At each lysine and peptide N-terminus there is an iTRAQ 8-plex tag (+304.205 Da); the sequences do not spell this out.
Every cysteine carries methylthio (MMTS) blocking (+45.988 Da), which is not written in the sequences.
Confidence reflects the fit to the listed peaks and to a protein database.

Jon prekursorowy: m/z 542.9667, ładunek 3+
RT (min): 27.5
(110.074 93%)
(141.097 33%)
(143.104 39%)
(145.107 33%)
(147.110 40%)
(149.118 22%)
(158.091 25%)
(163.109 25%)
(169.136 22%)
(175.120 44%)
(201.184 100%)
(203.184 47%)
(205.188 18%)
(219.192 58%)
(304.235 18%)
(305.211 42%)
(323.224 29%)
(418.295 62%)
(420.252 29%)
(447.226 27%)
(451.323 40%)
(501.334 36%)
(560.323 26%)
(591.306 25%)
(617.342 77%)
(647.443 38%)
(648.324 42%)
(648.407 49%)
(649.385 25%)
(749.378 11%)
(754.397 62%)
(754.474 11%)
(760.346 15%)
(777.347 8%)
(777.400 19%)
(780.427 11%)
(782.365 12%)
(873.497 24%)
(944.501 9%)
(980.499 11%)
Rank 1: LTEPQHGLGSQR, probability 99%
Modifications: only the fixed ones | Chemical formula: C62[13C]7H115N22[15N]O22 | Mass error: -0.6 ppm | Cleavages seen: 6 of 11 | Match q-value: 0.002 | Order not shown by the fragments: T2-Q5, G9-Q11
Ions assigned: imm(H) 110.074, y1-NH3 158.091, y1 175.120, whole tag 305.211, b1 418.295, y4 447.226, b2-H2O 501.334, y5 560.323, y6 617.342, y7 754.397, b5 873.497

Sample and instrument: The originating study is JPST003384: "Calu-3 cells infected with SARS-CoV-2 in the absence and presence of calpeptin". This one is from Homo sapiens. Recorded for this sample: strain: Calu-3; material: cells. Protease used: trypsin. Analysis was carried out on TripleTOF 5600.